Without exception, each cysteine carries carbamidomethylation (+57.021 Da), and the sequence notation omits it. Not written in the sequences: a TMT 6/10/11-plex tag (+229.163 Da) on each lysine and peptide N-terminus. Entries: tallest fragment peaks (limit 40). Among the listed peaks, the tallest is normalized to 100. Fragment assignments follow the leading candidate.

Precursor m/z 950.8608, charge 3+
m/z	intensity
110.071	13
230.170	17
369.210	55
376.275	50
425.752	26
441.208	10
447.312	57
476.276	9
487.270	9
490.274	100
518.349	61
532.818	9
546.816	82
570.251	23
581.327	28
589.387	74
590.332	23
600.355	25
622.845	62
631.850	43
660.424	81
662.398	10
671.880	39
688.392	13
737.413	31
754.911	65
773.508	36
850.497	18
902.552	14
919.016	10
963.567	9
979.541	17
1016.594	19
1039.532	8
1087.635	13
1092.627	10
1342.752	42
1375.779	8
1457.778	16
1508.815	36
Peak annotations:
* 110.071 = imm(H)
* 230.170 = whole tag
* 369.210 = b5^2+
* 376.275 = y1
* 425.752 = b6^2+
* 441.208 = PGTAN internal
* 447.312 = y2
* 487.270 = b3
* 490.274 = b7^2+
* 518.349 = y3
* 546.816 = b8^2+
* 570.251 = PGTANE internal
* 581.327 = b9-H2O^2+
* 589.387 = y4
* 590.332 = b9^2+
* 600.355 = b4
* 631.850 = b10-H2O^2+
* 660.424 = y5
* 671.880 = y12^2+
* 688.392 = b11-H2O^2+
* 737.413 = b5
* 754.911 = b12^2+
* 773.508 = y6
* 850.497 = b6
* 902.552 = y7
* 979.541 = b7
* 1016.594 = y8
* 1039.532 = b18^2+
* 1087.635 = y9
* 1092.627 = b8
* 1342.752 = y12
* 1375.779 = b11-H2O
* 1457.778 = y13
* 1508.815 = b12
Rank 1: EGALHIELSTIDPGTANELAAAAK - 0.99
Mods: only the fixed ones
Elemental formula: C119[13C]8H210N30[15N]2O41
Error: +2.3 ppm
Intensity explained: 91%
Organism: Oceanidesulfovibrio marinus
Neutral mass: 2849.561 Da

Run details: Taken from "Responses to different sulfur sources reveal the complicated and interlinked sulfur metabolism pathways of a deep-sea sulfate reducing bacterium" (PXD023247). The biological material was derived from Oceanidesulfovibrio marinus. Experimental condition: run type: fraction series; strain: CS1; material: cells. Protease for the digest: trypsin. Fragmentation by HCD; spectra measured on Q Exactive Plus.